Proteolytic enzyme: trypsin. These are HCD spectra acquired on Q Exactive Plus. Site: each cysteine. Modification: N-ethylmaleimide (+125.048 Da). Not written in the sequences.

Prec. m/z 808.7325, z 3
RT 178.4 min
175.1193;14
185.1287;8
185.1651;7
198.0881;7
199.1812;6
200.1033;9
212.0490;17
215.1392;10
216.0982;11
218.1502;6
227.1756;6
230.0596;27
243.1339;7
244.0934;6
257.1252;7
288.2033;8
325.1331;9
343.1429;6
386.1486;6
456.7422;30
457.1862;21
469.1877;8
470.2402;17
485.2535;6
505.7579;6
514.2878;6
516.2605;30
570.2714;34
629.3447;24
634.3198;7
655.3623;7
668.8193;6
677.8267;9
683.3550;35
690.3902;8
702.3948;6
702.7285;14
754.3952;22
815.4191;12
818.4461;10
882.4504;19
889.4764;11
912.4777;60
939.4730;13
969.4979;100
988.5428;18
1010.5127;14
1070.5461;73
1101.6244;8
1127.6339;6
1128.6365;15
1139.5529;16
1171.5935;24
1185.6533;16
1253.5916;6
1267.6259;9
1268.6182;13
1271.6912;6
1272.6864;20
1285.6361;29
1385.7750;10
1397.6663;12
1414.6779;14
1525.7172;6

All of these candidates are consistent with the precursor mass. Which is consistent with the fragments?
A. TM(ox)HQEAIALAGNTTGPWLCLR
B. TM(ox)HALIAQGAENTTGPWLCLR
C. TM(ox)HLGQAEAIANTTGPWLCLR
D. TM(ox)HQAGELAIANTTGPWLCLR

Answer: B, TM(ox)HALIAQGAENTTGPWLCLR. b and y ions matched to peaks: 17 for A, 26 for B, 17 for C and 17 for D.

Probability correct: 99%
Matched peaks: {"y1": 175.1193, "int(AL)": 185.1287, "int(NT-H2O)": 198.0881, "int(LI-CO)": 199.1812, "int(AQ)": 200.1033, "int(NT)": 216.0982, "int(LI)": 227.1756, "int(EN)": 244.0934, "int(AQG)": 257.1252, "y2": 288.2033, "b3": 386.1486, "y6^2": 456.7422, "b4": 457.1862, "b9^2": 470.2402, "y7^2": 485.2535, "b10^2": 505.7579, "y3": 516.2605, "b5": 570.2714, "y4": 629.3447, "y10-H2O^2": 634.3198, "a6": 655.3623, "b13-H2O^2": 668.8193, "b13^2": 677.8267, "b6": 683.3550, "b7-CH4SO": 690.3902, "b7": 754.3952, "y5": 815.4191, "b8": 882.4504, "y6": 912.4777, "b9": 939.4730, "y7": 969.4979, "b10": 1010.5127, "y8": 1070.5461, "b11": 1139.5529, "y9": 1171.5935, "b12": 1253.5916, "y10-H2O": 1267.6259, "y10-NH3": 1268.6182, "y10": 1285.6361, "y11": 1414.6779, "y13-NH3": 1525.7172}